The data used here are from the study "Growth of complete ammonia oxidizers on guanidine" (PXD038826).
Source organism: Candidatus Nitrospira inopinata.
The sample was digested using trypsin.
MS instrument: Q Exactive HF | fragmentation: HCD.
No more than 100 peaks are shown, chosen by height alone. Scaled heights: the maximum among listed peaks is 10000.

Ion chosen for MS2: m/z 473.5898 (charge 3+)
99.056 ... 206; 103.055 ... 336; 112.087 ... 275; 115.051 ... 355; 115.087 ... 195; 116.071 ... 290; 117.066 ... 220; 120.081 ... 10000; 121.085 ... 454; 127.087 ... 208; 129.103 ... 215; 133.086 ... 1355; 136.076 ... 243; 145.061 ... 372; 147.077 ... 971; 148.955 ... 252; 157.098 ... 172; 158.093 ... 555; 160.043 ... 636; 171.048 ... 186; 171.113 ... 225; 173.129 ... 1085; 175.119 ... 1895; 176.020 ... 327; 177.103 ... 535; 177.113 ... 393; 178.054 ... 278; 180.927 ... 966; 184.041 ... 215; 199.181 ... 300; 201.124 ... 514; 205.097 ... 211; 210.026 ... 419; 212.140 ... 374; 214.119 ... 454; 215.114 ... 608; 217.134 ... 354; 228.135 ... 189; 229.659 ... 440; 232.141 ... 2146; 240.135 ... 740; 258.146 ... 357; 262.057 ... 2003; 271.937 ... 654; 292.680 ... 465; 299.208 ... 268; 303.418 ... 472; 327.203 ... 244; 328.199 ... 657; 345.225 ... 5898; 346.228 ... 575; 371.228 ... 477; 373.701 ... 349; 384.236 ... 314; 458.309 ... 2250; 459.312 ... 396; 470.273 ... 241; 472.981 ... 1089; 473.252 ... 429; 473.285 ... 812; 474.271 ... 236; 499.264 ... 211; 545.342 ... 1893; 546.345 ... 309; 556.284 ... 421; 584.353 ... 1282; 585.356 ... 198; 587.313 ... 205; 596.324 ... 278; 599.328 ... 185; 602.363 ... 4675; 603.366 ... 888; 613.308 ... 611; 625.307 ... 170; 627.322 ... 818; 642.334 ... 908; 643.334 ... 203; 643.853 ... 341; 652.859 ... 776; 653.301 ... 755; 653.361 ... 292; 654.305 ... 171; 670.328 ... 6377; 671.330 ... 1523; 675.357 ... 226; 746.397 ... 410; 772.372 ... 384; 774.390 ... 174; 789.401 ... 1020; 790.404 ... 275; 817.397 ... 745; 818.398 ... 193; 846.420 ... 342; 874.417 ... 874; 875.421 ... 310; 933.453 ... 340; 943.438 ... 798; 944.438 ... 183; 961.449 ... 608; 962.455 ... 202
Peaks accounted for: {"175.119": "y1", "232.141": "y2", "345.225": "y3", "458.309": "y4", "229.659": "y4++", "545.342": "y5", "602.363": "y6", "652.859": "y13++", "115.051": "b1", "228.135": "b2", "384.236": "b3", "499.264": "b4", "556.284": "b5", "613.308": "b6", "670.328": "b7", "817.397": "b8", "874.417": "b9", "961.449": "b10", "158.093": "y1-NH3", "215.114": "y2-NH3", "328.199": "y3-NH3", "584.353": "y6-H2O", "292.680": "y6-H2O++", "587.313": "y12-H2O++", "643.853": "y13-H2O++", "653.301": "b7-NH3", "943.438": "b10-H2O", "642.334": "a7", "789.401": "a8", "846.420": "a9", "933.453": "a10", "117.066": "internal-GS-CO", "145.061": "internal-GS", "171.113": "internal-IG", "173.129": "internal-SI-CO", "177.103": "internal-GF-CO", "201.124": "internal-SI", "205.097": "internal-GF", "240.135": "internal-GSI-H2O", "258.146": "internal-GSI", "371.228": "internal-GSII", "112.087": "R-NH3 immonium", "120.081": "F immonium", "121.085": "F immonium isotope", "346.228": "y3 isotope", "459.312": "y4 isotope", "546.345": "y5 isotope", "585.356": "y6-H2O isotope", "603.366": "y6 isotope", "643.334": "a7 isotope", "653.361": "y13++ isotope", "654.305": "b7-NH3 isotope", "671.330": "b7 isotope", "790.404": "a8 isotope", "818.398": "b8 isotope", "875.421": "b9 isotope", "944.438": "b10-H2O isotope", "962.455": "b10 isotope"}
Best hit: (carb)-AIRDGGGFGSIIGR
Estimated probability: 0.90
Modified residues: carbamylation on the N-terminus; Formula: C60H99N21O19; Theoretical neutral mass: 1417.7426 Da; Precursor error: +3.5 ppm; Bond coverage: 13 of 13; Source protein: fructose-bisphosphate aldolase (fbaB, A0A0S4KUF4); Protein's organism: Candidatus Nitrospira; Neutral mass: 1417.748 Da; Residues the ladder does not order: none